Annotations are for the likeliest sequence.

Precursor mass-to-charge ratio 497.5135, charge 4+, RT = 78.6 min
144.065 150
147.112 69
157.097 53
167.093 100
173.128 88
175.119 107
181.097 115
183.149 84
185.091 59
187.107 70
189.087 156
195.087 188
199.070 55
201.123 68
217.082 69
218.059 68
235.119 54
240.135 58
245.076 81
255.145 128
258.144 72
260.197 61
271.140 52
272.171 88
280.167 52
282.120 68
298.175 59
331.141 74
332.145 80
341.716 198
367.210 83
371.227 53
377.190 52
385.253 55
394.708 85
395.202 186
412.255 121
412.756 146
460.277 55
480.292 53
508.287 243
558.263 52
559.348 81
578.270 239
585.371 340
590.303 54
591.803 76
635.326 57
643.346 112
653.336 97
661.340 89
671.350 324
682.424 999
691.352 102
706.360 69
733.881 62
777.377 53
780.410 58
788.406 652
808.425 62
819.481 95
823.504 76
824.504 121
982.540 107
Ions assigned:
175.119,y1
578.270,y6
691.352,y7
788.406,y8
394.708,y8(2+)
591.803,y12(2+)
733.881,y16(2+)
157.097,b1
271.140,b2
635.326,b6
706.360,b7
240.135,int. AVS-H2O
258.144,int. AVS
371.227,int. AVSL
395.202,int. SLGH
Best match: (cam)-VNIHGGAVSLGHPIGMSGAR
ID confidence: 0.80
Not ruled out: something unlisted (0.20)
Neutral mass: 1986.025 Da

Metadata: The sample originates from Mus musculus. The digesting enzyme was trypsin. Data were collected with HCD fragmentation on Q Exactive Plus.